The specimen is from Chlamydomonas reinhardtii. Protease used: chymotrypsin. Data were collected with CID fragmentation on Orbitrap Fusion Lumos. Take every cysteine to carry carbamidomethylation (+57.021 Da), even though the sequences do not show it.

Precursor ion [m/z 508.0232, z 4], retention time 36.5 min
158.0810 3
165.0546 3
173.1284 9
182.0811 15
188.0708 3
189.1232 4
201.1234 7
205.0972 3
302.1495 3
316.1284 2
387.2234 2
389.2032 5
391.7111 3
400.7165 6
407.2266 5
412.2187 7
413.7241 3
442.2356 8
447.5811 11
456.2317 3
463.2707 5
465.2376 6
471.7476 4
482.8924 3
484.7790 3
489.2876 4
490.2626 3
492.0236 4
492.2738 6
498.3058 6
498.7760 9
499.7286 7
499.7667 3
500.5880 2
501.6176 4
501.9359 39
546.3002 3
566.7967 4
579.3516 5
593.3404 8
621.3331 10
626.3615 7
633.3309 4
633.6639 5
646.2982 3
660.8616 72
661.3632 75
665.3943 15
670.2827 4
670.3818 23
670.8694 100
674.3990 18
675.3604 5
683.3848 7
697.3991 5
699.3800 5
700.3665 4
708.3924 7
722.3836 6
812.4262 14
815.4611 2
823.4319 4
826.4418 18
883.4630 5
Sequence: M(ox)KKCIDNLLPKNKQPW (90%)
Modified residues: oxidation on M1 | Monoisotopic mass: 2028.0649 Da | Precursor mass error: -0.6 ppm | Backbone bonds with an ion: 4 of 15 | Observed mass: 2028.064 Da
Peak annotations:
ion	m/z
y(1)	205.0972
y(2)	302.1495
y(6)^2	400.7165
p-CH4SO^4	492.0236
p-CH4SO^4 iso1	492.2738
b(9)^2	566.7967
b(11)-NH3^2	670.8694